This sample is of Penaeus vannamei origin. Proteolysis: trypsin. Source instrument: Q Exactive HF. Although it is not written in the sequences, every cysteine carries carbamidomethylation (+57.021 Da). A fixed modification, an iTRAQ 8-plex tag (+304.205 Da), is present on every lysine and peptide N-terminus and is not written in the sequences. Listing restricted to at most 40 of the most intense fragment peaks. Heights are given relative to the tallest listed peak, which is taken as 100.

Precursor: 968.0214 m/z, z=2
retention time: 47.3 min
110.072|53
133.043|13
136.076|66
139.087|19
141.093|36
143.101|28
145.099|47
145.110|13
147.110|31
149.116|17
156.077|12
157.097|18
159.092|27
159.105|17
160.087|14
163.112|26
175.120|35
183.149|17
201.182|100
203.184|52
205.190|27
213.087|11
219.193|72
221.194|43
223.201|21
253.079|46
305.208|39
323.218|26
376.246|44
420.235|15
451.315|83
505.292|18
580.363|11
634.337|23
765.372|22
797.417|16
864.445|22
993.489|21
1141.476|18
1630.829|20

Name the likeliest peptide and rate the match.
AEEMVEFSSGLK
Certainty: very high

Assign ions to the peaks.
y1 451.315 | b1 376.246 | b2 505.292 | b3 634.337 | b4 765.372 | b5 864.445 | b6 993.489

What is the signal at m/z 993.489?
What appears at m/z 993.489 is b6, namely the first 6 residues (AEEMVE), charge 1+.

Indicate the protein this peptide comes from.
ATP synthase subunit alpha (D3W7E4), residues 89 to 100 (shared; other genes: 1).

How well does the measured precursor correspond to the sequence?
Theoretical m/z 968.0213; mass error +0.1 ppm.